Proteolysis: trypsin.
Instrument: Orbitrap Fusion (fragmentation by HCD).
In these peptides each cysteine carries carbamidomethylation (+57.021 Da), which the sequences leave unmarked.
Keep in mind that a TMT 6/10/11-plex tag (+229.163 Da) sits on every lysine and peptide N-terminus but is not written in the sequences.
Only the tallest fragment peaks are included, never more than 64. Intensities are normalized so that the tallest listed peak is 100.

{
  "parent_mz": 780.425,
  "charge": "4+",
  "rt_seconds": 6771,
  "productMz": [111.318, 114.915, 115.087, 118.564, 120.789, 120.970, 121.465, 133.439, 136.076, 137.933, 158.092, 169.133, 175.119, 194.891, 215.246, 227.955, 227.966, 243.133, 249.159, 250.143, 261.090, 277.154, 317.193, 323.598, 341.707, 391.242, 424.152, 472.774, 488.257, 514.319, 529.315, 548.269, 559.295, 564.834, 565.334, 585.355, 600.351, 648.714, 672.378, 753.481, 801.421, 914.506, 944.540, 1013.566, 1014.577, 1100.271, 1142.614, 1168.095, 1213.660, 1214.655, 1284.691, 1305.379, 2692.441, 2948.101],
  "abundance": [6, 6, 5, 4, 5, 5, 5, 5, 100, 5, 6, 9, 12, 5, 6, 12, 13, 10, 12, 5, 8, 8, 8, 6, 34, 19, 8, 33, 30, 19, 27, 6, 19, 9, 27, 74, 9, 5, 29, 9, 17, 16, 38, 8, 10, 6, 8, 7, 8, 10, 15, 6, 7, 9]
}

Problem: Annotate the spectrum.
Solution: 175.12 = y1 | 317.19 = y3 | 488.26 = y5 | 559.30 = y6 | 672.38 = y7 | 801.42 = y8 | 914.51 = y9 | 1013.57 = y10 | 1142.61 = y11 | 1213.66 = y12 | 1284.69 = y13 | 514.32 = b4 | 585.36 = b5 | 944.54 = b8 | 158.09 = y1-NH3 | 243.13 = internal LE | 249.16 = internal YL-CO | 261.09 = internal ME | 277.15 = internal YL | 424.15 = internal MEY | 136.08 = Y immonium | 1214.66 = y12 M+1

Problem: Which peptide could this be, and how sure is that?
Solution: VGAGAPVYLAAVMEYLAAEVLELAGNAAR
Match probability: 99%

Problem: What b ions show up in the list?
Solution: b4, b5 and b8.

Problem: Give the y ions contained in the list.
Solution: y1, y3, y5, y6, y7, y8, y9, y10, y11, y12 and y13.